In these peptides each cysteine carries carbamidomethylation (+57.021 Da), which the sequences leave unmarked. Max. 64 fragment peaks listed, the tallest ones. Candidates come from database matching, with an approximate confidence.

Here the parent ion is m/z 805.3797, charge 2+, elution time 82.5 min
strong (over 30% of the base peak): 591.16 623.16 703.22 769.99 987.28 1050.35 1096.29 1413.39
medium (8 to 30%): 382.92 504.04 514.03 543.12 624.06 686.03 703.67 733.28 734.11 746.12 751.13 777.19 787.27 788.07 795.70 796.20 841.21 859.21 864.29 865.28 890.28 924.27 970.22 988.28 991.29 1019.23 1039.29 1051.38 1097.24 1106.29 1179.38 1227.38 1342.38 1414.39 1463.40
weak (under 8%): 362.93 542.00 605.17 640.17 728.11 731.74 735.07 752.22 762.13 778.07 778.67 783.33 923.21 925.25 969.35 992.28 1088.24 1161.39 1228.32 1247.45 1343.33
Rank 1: FGPEEWLQPYTDK (confidence 0.99)
Chemical formula: C76H104N16O23
Theoretical neutral mass: 1608.7460 Da
Precursor mass error: -0.7 ppm
Bonds covered: 9 of 12
Order taken from the database: P3-E4, P9-Y10, T11-D12
Labelled peaks:
mz,ion
362.93,y3
542.00,b5-H2O
605.17,y5-H2O
623.16,y5
624.06,y5 iso1
703.22,y11 2+
728.11,b6-H2O
731.74,y12 2+
733.28,y6-H2O
734.11,y6-NH3
735.07,y6-NH3 iso1
746.12,b6
751.13,y6
752.22,y6 iso1
796.20,precursor-H2O 2+
841.21,b7-H2O
859.21,b7
864.29,y7
865.28,y7 iso1
969.35,b8-H2O
970.22,b8-NH3
987.28,b8
988.28,b8 iso1
1050.35,y8
1051.38,y8 iso1
1161.39,y9-H2O
1179.38,y9
1247.45,b10
1463.40,b12

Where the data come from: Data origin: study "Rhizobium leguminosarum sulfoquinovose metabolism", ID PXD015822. The sample was obtained from Rhizobium cf. leguminosarum. Conditions of this sample: material: whole cell lysate; treatment: sulfoquinovose. The digest was prepared with trypsin. Setup: LTQ Orbitrap Elite, CID. The fragment scans are low resolution (about ±0.5 m/z).